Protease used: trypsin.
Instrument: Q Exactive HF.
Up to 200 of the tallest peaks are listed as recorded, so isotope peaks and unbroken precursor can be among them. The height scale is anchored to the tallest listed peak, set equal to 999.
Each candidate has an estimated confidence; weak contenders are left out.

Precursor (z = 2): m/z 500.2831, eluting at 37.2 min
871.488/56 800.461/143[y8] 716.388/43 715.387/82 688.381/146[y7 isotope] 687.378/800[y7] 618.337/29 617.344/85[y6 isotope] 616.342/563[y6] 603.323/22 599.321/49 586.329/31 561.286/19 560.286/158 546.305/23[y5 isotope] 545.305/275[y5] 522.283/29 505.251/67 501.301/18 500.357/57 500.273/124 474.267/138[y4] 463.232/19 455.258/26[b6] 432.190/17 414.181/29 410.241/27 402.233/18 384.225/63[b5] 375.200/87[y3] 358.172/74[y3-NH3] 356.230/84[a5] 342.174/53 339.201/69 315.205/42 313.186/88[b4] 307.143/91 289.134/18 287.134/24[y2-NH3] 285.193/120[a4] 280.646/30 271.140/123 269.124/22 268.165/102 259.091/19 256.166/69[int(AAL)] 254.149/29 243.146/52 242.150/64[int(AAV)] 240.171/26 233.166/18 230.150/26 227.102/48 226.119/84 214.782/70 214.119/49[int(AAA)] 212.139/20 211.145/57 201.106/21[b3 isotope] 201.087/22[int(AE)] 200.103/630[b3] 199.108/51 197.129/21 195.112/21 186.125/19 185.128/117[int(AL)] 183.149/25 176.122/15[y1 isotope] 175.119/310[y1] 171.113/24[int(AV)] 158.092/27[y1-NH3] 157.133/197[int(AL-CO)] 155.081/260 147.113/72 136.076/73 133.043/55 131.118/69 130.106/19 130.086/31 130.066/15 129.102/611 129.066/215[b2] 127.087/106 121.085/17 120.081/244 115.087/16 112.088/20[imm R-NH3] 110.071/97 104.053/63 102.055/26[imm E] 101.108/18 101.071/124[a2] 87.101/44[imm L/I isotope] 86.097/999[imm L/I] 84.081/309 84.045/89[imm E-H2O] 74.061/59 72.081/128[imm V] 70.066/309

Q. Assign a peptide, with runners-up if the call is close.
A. GAALAAAVAER
Assignment confidence: near certain

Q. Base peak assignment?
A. m/z 86.097 = imm L/I; the immonium ion of leucine or isoleucine.

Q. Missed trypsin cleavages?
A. No site was missed.

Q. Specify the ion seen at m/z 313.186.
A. mz=313.186; ion=b4; description=the first 4 residues (GAAL), charge 1+